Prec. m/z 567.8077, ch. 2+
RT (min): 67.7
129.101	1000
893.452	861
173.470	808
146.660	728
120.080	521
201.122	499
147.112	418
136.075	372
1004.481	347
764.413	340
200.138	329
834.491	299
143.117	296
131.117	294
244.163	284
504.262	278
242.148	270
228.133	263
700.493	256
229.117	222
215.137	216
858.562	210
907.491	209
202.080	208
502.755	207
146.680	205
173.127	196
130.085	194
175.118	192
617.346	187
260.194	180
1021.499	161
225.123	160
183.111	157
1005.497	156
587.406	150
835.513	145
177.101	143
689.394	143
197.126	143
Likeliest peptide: IQEFLDELK
Estimated confidence: 99%
Formula: C52H83N11O17 | Theoretical neutral mass: 1133.5968 Da | Error: +3.5 ppm | Backbone bonds with an ion: 6 of 8 | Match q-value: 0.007 | Precursor neutral mass: 1133.601 Da
Peaks accounted for:
120.080,imm(F)
129.101,y1-H2O
130.085,y1-NH3
147.112,y1
225.123,b2-NH3
242.148,b2
260.194,y2
504.262,y4
617.346,y5
764.413,y6
893.452,y7
1004.481,y8-NH3

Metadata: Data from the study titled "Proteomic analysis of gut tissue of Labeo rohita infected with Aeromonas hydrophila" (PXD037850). Species sampled: Labeo rohita. Protease: trypsin. Measured on Orbitrap Fusion (HCD).